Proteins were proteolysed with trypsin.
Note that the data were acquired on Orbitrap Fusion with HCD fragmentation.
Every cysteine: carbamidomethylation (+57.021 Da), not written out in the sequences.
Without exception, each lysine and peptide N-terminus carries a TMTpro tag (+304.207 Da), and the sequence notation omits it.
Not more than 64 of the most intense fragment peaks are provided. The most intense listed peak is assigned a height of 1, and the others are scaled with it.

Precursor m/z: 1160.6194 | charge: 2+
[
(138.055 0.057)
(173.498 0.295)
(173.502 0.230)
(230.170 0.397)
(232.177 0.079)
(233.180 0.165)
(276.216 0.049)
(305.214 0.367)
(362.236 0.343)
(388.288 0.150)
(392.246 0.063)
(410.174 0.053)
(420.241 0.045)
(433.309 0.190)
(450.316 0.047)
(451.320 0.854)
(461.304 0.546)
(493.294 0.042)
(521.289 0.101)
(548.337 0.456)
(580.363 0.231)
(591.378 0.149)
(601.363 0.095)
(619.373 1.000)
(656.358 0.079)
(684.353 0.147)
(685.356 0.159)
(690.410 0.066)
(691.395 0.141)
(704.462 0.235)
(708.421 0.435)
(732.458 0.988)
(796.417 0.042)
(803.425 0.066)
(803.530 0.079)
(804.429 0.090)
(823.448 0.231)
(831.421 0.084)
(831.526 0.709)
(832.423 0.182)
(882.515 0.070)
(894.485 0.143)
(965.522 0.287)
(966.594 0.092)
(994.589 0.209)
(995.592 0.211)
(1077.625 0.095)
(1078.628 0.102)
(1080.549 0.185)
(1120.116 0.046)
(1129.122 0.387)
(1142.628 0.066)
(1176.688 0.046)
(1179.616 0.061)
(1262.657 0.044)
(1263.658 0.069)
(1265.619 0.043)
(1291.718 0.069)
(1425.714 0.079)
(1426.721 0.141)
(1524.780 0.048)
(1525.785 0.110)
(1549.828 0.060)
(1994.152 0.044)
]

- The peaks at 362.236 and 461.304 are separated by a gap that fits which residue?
  Here the gap is 99.068, a match for valine (V) with its residue mass of 99.068.

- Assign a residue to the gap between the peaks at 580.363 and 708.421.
  They sit 128.058 apart, and that matches glutamine (Q) (residue mass 128.059).

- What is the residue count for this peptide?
  Residues: 16.

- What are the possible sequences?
  GVSAIVYM(+15.99)VDAADQEK
Confidence in the match: very strong
Competing matches: -

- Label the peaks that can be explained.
  305.21 is tag ion, 362.24 is b1, 410.17 is internal-VYM(+15.99), 433.31 is a2, 451.32 is y1, 461.30 is b2, 548.34 is b3, 580.36 is y2, 591.38 is a4, 601.36 is b4-H2O, 619.37 is b4, 690.41 is y3-H2O, 691.40 is y3-NH3, 704.46 is a5, 708.42 is y3, 732.46 is b5, 803.53 is a6, 823.45 is y4, 831.53 is b6, 894.49 is y5, 965.52 is y6, 966.59 is a7, 994.59 is b7, 995.59 is b7 M+1, 1077.63 is b8-CH4SO, 1078.63 is b8-CH4SO M+1, 1080.55 is y7, 1176.69 is b9-CH4SO, 1179.62 is y8, 1262.66 is y9-CH4SO, 1291.72 is b10-CH4SO, 1425.71 is y10-CH4SO, 1524.78 is y11-CH4SO

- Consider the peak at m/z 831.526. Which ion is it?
  m/z 831.526 is identified as b6, representing the first 6 residues (GVSAIV), charge 1+.